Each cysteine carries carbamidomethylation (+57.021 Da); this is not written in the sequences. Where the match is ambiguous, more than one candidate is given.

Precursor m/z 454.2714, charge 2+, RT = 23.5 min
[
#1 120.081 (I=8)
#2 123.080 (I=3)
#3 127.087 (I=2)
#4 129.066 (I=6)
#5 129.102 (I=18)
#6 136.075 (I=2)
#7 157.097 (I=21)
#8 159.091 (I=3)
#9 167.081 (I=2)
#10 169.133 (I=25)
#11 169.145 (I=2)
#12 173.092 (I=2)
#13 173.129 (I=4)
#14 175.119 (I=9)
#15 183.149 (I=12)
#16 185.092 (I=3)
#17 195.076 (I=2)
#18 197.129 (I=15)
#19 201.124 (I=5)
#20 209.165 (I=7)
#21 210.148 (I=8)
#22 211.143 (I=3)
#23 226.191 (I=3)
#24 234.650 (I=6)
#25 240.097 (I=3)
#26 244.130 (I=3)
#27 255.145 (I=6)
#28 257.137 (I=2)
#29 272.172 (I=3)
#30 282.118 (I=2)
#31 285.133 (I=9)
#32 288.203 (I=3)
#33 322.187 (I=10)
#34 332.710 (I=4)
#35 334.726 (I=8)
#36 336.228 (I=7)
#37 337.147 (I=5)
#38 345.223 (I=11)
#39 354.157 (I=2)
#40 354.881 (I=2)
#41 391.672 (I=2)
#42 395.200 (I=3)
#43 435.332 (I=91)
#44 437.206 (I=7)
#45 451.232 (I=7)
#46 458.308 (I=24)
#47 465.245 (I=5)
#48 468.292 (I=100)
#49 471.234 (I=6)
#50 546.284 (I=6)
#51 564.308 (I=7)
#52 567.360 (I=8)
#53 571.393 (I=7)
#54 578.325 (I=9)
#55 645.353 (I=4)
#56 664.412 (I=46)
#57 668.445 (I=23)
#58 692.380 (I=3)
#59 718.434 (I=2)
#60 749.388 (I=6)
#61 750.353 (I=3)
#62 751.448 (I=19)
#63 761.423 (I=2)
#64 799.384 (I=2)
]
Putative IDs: {"(carb)-LSPVPVPR": "99%"}
Monoisotopic mass: 906.5287 Da
Explained intensity: 38%
Cleavages seen: 6 of 7
Stretches of unproven order: P5-V6
Annotation: 129.102 (a1), 157.097 (b1), 175.119 (y1), 234.650 (y4²⁺), 244.130 (b2), 255.145 (y2-NH3), 272.172 (y2), 332.710 (y6²⁺), 468.292 (y4), 567.360 (y5), 664.412 (y6), 751.448 (y7)

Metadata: The sample under study is from Homo sapiens. Sample conditions: run type: fraction series; strain: HEK293; material: cells; fraction: 08. The digest was prepared with trypsin. The spectra were recorded with HCD fragmentation.